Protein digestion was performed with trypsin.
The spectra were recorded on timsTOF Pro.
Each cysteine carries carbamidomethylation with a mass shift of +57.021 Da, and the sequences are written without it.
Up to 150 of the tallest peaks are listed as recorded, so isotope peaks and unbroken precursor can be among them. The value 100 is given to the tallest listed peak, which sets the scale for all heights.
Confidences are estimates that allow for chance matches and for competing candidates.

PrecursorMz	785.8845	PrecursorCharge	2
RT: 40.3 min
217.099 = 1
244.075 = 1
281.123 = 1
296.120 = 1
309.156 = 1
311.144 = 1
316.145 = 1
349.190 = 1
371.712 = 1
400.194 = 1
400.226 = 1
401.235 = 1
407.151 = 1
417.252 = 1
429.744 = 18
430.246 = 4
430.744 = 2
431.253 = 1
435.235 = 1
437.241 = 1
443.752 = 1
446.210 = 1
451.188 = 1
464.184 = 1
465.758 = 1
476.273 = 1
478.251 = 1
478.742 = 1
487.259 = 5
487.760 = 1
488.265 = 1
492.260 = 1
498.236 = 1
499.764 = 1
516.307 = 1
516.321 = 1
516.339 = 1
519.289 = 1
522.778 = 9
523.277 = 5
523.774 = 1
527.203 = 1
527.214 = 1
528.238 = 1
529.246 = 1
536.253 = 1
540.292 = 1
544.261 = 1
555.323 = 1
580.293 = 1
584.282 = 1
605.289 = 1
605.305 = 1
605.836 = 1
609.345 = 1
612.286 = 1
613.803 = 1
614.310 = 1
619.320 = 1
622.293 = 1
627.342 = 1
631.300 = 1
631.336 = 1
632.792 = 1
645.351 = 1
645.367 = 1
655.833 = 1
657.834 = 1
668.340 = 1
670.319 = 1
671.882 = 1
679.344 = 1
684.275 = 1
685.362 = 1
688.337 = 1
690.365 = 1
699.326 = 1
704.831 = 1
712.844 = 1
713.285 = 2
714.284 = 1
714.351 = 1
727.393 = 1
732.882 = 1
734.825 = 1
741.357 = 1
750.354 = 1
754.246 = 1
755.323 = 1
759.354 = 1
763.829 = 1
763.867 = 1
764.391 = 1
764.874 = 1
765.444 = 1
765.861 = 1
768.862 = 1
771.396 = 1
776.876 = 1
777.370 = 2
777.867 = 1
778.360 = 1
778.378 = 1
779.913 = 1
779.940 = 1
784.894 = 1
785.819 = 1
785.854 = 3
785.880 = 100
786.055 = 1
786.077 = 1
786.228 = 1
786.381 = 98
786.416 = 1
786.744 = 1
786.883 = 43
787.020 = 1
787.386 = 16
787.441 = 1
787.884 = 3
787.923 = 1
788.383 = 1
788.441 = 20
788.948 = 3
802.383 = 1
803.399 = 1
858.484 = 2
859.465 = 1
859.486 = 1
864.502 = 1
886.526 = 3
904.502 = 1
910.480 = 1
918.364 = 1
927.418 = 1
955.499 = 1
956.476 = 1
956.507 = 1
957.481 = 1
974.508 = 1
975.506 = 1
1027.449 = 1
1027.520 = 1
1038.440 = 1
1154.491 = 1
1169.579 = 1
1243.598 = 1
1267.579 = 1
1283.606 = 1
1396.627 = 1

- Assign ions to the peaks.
  417.252 = y3 | 516.307 = y4 | 645.351 = y5 | 401.235 = y6^2+ | 858.484 = y7 | 429.744 = y7^2+ | 487.259 = y8^2+ | 522.778 = y9^2+ | 580.293 = y10^2+ | 311.144 = b2 | 527.214 = b4 | 713.285 = b6 | 1154.491 = b10 | 1267.579 = b11 | 1396.627 = b12 | 400.226 = y3-NH3 | 627.342 = y5-H2O | 955.499 = y8-H2O | 956.476 = y8-NH3 | 478.251 = y8-H2O^2+ | 478.742 = y8-NH3^2+ | 1027.520 = y9-NH3 | 1243.598 = y11-NH3 | 622.293 = y11-NH3^2+ | 1038.440 = b9-NH3 | 776.876 = precursor-H2O^2+ | 777.370 = precursor-NH3^2+ | 785.880 = precursor^2+ | 400.194 = AN[Deamidated]GR internal | 430.246 = y7^2+ 13C | 430.744 = y7^2+ 13C2 | 487.760 = y8^2+ 13C | 488.265 = y8^2+ 13C2 | 523.277 = y9^2+ 13C | 523.774 = y9^2+ 13C2 | 714.284 = b6 13C | 777.867 = precursor-NH3^2+ 13C | 859.486 = y7 13C | 956.507 = y8-H2O 13C | 957.481 = y8-NH3 13C

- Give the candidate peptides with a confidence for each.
  FYTDAN[Deamidated]GREVLER, 99%

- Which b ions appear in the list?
  b2, b4, b6, b10, b11 and b12.

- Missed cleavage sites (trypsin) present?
  1; cleavage was missed after R8.